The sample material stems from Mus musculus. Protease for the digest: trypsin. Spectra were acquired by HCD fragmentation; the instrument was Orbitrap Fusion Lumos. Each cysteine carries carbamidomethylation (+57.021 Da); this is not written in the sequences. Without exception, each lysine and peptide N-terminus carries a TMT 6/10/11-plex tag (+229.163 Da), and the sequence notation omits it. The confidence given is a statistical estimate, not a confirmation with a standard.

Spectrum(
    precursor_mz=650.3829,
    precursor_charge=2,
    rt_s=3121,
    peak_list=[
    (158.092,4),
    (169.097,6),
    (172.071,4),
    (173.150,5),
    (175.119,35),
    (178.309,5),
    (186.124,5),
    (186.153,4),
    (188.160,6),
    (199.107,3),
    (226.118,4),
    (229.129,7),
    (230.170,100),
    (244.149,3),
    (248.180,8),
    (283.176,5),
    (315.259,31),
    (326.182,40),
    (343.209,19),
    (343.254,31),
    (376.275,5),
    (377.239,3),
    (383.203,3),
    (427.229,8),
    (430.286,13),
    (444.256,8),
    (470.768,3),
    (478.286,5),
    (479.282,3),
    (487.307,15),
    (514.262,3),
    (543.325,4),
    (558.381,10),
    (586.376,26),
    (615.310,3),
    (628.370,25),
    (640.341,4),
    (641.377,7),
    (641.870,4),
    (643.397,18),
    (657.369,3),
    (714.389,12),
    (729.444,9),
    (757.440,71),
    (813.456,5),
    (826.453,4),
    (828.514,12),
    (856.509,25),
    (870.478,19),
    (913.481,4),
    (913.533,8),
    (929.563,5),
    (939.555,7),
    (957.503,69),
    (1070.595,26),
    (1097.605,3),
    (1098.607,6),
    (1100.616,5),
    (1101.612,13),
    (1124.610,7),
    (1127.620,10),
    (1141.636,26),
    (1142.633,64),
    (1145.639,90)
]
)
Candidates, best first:
- ISGVGNVTPAR, very strong, 99%
PTMs: only the fixed ones | Elemental formula: C53[13C]4H99N16[15N]O17 | Error: +0.2 ppm | Intensity explained: 62% | Bond coverage: 9 of 10 | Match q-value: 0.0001 | Source protein: Chymopasin (Ctrl, Q9ER05) | Species: Mus musculus | Precursor neutral mass: 1298.751 Da | Order not shown by the fragments: P9-A10
Annotated peaks:
158.09	y1-17
169.10	int PA
172.07	int GN
175.12	y1
199.11	int TP
229.13	y2-17
230.17	tag ion
315.26	a1
326.18	y3-17
343.21	y3
343.25	b1
427.23	y4-17
430.29	b2
444.26	y4
487.31	b3
543.33	y5
558.38	a4
586.38	b4
640.34	y6-17
641.38	p-18^2+
641.87	p-17^2+
643.40	b5
657.37	y6
714.39	y7
729.44	a6
757.44	b6
813.46	y8
828.51	a7
856.51	b7
870.48	y9
957.50	y10